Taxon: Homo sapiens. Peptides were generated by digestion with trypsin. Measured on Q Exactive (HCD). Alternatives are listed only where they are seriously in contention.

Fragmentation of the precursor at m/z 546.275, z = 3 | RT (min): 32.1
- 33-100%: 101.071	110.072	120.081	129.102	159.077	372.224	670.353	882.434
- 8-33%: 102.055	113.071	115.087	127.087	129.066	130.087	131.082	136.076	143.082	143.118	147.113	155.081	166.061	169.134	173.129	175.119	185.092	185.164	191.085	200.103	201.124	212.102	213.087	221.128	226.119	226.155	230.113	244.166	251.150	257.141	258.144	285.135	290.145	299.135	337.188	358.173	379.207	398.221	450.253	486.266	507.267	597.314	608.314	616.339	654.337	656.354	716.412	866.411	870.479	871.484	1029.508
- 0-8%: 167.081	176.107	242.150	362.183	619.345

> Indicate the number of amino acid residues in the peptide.
15 residues long.

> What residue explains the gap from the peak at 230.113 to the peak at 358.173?
The spacing of 128.060 matches glutamine (Q), whose residue mass is 128.059.

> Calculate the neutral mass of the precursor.
First m/z − 1.00728, then × 3: 1635.803 Da.

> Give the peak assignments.
y1 +K at 147.113, y3 +PQ at 372.224, y4 +N at 486.266, y6 +PS at 670.353, y8 +PD at 882.434, y9 +F at 1029.508, b2 +TG at 159.077, b3 +A at 230.113, b4 +Q at 358.173, b6 +IH at 608.314, y1-H2O at 129.102, y1-NH3 at 130.087, y2-NH3 at 258.144, b3-H2O at 212.102, a2 at 131.082, internal GA at 129.066, internal PS-H2O at 167.081, internal PS at 185.092, internal AQ at 200.103, internal PD at 213.087, internal PQ at 226.119, internal QI at 242.150, internal IH at 251.150, internal HF-CO at 257.141, internal HF at 285.135, internal PSN at 299.135, internal QIH at 379.207, internal IHF at 398.221, immonium Q at 101.071, immonium H at 110.072, immonium F at 120.081

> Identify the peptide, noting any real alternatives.
TGAQIHFPDPSNPQK 99%

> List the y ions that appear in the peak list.
y1, y3, y4, y6, y8 and y9.

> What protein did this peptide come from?
Protein bicaudal C homolog 1 (BICC1, Q9H694), residues 314 to 328.

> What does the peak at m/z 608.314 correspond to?
m/z 608.314 corresponds to b6, i.e. the first 6 residues (TGAQIH), charge 1+.

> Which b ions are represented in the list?
b2, b3, b4 and b6.